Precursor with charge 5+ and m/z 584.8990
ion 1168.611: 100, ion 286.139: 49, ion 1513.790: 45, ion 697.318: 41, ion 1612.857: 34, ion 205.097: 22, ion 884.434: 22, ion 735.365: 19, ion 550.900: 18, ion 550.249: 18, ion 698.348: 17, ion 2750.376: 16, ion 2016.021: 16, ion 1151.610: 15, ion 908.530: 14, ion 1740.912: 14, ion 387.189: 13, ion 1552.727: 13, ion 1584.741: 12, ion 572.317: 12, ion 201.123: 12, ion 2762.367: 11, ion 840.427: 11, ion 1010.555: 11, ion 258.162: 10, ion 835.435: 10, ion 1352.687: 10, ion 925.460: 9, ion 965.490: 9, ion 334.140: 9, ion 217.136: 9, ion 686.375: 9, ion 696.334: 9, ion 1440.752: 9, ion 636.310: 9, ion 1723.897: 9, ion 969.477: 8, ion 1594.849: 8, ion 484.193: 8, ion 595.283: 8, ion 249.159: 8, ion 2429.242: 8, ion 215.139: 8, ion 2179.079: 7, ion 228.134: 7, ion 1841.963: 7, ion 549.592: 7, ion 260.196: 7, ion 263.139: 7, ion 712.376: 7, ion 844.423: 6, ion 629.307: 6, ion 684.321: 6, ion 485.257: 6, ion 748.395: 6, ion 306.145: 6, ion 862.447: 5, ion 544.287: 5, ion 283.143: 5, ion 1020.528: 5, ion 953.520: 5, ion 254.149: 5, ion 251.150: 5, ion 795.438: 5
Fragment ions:
mz,ion
595.283,y4
696.334,y5
1513.790,y12
1612.857,y13
1740.912,y14
1841.963,y15
2016.021,y17
2179.079,y18
2429.242,y20
2750.376,y23
228.134,b2
629.307,b5
748.395,y12-H2O++
1594.849,y13-H2O
1723.897,y14-NH3
862.447,y14-NH3++
306.145,b5-H2O++
Best match: [Carbamidomethyl]-LGYTHLYSSTQVSVRPLQHTQYER - 80% / something unlisted - 20%

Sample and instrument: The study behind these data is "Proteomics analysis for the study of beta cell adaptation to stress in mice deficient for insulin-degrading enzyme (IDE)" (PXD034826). Biological source: Mus musculus. Sample conditions: strain: NOD; material: pancreatic islets. Proteins were proteolysed with trypsin. Spectra were acquired on timsTOF. Multiply charged fragments may be listed at their singly charged m/z, since the data were charge-deconvoluted.